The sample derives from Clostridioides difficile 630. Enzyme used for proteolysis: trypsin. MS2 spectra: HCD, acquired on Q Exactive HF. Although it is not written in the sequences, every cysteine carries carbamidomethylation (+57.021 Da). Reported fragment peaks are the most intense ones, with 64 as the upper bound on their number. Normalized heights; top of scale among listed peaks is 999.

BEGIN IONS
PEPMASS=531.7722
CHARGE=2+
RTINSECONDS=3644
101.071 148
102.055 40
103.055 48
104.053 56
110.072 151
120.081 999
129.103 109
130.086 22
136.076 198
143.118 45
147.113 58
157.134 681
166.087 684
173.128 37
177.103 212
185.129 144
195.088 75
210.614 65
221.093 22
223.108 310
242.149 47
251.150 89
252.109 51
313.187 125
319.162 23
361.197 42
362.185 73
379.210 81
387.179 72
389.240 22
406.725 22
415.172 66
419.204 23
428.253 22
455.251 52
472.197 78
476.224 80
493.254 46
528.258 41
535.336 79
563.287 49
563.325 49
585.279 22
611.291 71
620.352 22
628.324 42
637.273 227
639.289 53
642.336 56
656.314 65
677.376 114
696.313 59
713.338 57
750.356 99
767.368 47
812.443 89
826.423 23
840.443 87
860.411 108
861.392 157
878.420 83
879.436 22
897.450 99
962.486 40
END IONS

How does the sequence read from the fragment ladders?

The precursor sits at m/z 531.7722 with charge 2+, so the neutral mass is 1061.530 Da.

y ions: C-terminus first, starting mass water plus a proton (19.018):
y1 166.087: +147.069 = F
y2 223.108: +57.021 = G
y? 637.273: +414.165 = a gap, not read here
y? 750.356: +113.083 = L/I
y? 878.420: +128.064 = Q
Last y -> MH+ (whole peptide): 184.12 = a gap that fits A + L/I (order open)

The b series goes from the N-terminus, and its starting value is a proton (1.007):
b2 185.129: +184.122 = a gap that fits A + L/I (order open)
b3 313.187: +128.058 = Q
b5 563.325: +250.138 = a gap that fits H + L/I (order open)
b6 620.352: +57.027 = G
b7 677.376: +57.024 = G
b8 840.443: +163.067 = Y
b9 897.450: +57.007 = G
What remains between the final b ion and the whole peptide (MH+, less water)? 147.08 = F

From b 563.325, y 637.273 and the neutral mass: 137.05 = H

So far the sequence reads <gap 184.122>QLHGGYGF, with masses in place of the unread parts. I and L are not distinguished.

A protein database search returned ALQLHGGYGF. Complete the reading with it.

AL accounts for the 184.122 gap (calc. 184.121).
The whole peptide comes to 1061.529 Da, against 1061.530 measured.

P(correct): 99%
Peak identities: 120.081 is imm(F), 166.087 is y1, 157.134 is a2, 223.108 is y2, 637.273 is y6, 136.076 is imm(Y), 861.392 is y8-NH3, 110.072 is imm(H), 101.071 is imm(Q), 185.129 is b2, 313.187 is b3, 677.376 is b7, 750.356 is y7, 897.450 is b9, 251.150 is internal LH, 812.443 is a8, 840.443 is b8, 878.420 is y8, 379.210 is internal QLH, 535.336 is a5, 195.088 is internal HG, 415.172 is internal HGGY, 252.109 is internal HGG, 563.325 is b5, 242.149 is internal LQ, 221.093 is internal GY, 879.436 is b9-H2O, 620.352 is b6